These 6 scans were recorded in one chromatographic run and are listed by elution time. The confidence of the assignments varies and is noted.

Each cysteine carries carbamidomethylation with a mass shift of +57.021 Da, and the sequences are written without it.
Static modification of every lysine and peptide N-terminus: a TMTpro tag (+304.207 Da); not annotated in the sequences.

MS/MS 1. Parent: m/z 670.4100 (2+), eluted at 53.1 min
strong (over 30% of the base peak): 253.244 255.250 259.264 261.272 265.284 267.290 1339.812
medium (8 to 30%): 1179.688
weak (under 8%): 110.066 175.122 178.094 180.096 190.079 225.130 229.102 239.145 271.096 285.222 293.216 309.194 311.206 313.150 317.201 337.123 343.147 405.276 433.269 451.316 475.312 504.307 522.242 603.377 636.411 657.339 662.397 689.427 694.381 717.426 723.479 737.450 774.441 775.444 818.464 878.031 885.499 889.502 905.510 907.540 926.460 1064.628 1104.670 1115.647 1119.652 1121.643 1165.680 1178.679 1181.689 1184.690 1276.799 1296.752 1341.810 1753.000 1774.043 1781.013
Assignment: GAAVNTAK
Confidence in the match: leaning
Explained peaks: p at 1339.812, b5 at 717.426, b2 at 433.269, b4 at 603.377, b6 at 818.464, y6 at 907.540, b3 at 504.307, y1 at 451.316, y4 at 737.450, a5 at 689.427, b7 at 889.502, a2 at 405.276

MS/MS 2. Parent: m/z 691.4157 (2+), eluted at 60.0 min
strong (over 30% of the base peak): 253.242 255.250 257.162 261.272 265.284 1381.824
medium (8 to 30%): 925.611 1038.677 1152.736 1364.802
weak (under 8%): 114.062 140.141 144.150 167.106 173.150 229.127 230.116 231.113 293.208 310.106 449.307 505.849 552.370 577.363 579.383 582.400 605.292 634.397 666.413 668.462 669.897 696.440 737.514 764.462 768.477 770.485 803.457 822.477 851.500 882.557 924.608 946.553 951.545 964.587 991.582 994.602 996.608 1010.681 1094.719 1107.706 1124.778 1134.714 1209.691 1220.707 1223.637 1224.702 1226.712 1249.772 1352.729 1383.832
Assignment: KSTLNPN
Confidence in the match: tentative
Explained peaks: b5 at 1152.736, b4 at 1038.677, b3 at 925.611, b6 at 1249.772, y2 at 230.116, b1 at 737.514, b5-18 at 1134.714

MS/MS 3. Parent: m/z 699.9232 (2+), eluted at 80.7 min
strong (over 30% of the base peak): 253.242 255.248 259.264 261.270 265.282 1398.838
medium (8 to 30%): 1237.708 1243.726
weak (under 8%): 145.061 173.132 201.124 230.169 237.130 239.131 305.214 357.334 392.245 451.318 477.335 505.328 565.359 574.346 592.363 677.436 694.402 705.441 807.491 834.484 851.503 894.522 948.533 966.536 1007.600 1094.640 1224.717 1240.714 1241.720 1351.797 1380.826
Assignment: SISIENK
Confidence in the match: fairly confident
Explained peaks: p at 1398.838, y3 at 694.402, b3 at 592.363, y5 at 894.522, b5 at 834.484, b4 at 705.441, b1 at 392.245, b6 at 948.533, y2 at 565.359, b2 at 505.328, y1 at 451.318, y4 at 807.491, y6 at 1007.600, b3-18 at 574.346, cleaved tag at 305.214, a2 at 477.335

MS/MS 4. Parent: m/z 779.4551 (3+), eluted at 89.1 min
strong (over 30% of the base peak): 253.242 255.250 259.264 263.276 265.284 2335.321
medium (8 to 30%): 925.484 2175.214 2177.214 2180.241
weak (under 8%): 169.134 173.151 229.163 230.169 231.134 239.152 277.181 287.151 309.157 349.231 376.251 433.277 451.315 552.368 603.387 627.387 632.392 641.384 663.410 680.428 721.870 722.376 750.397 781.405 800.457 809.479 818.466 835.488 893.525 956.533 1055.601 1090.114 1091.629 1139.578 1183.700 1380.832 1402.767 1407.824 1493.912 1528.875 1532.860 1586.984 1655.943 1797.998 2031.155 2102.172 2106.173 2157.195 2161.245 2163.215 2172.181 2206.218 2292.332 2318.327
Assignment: AGTTDKVVFEQTK
Confidence in the match: fairly confident
Explained peaks: b8 at 1380.832, b7-18(2+) at 632.392, b7(2+) at 641.384, b5 at 750.397, y5 at 956.533, y8 at 1586.984, y6 at 1055.601, b1 at 376.251, b2 at 433.277, y3-17 at 663.410, y10-17(2+) at 893.525, y1 at 451.315, y4 at 809.479, y3 at 680.428, y2 at 552.368

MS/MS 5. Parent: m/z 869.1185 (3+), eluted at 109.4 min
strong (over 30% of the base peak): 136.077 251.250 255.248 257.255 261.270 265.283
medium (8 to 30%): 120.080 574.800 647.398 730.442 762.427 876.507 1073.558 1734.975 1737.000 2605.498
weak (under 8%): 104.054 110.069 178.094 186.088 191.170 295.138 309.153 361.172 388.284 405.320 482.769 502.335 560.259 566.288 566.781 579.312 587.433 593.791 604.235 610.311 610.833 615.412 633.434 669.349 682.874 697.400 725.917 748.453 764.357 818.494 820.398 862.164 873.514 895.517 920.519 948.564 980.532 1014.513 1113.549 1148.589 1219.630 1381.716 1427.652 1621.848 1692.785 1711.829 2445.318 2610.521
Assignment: QTIDNSQGAYQEAFDIS[-18.0106]K
Confidence in the match: tentative
Explained peaks: imm. Y at 136.077, imm. F at 120.080, y4-18 at 730.442, b3 at 647.398, b7-18 at 1073.558, b4 at 762.427, y2-18 at 502.335, b9 at 1219.630, y3-18 at 615.412, b8 at 1148.589, y6-18 at 948.564, b13-18 at 1692.785, y4 at 748.453, y3 at 633.434, y13-18 at 1711.829, y5 at 895.517

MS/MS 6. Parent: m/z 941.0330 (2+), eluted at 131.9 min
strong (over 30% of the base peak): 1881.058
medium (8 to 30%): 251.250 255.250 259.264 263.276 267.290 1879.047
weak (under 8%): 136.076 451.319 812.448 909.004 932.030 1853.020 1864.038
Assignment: SLSGYINYLDK
Confidence in the match: tentative
Explained peaks: p at 1881.058, imm. Y at 136.076, b5 at 812.448, y1 at 451.319, p-18(2+) at 932.030

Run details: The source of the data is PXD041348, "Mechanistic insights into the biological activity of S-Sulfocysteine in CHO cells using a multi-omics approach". Sample from Cricetulus griseus. Recorded for this sample: run type: fraction series; strain: CHO-K1 GS; material: cells; extract: tryptic peptides, high pH reversed-phase fraction; fraction: fraction 3. enzyme=trypsin. The experiment used timsTOF Pro as its mass spectrometer.